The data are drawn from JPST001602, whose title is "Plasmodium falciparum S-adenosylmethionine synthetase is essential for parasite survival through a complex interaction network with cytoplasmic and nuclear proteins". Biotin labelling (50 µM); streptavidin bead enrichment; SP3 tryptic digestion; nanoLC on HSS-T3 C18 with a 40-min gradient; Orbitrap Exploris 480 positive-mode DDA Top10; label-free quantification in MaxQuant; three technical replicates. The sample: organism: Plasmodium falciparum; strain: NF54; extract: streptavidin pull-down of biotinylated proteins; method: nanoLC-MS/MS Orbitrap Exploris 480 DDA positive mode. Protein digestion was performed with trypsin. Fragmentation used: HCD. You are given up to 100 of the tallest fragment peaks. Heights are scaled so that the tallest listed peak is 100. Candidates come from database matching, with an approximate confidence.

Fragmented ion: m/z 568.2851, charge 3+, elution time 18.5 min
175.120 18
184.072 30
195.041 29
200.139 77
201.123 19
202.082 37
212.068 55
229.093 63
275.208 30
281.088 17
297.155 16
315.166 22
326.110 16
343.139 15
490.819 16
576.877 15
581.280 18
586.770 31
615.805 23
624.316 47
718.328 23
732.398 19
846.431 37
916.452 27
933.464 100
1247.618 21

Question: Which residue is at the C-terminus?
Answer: K = lysine.

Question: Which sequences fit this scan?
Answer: {"NNNISNISNNDLDKK": "99%"}

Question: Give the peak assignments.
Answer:
mz,ion
184.072,int SN-H2O
201.123,int IS
202.082,int SN
212.068,b(2)-NH3
229.093,b(2)
275.208,y(2)
297.155,int NIS-H2O
315.166,int NIS
326.110,b(3)-NH3
343.139,b(3)
615.805,y(11)-NH3 2+
624.316,y(11) 2+
846.431,y(7)
933.464,y(8)
1247.618,y(11)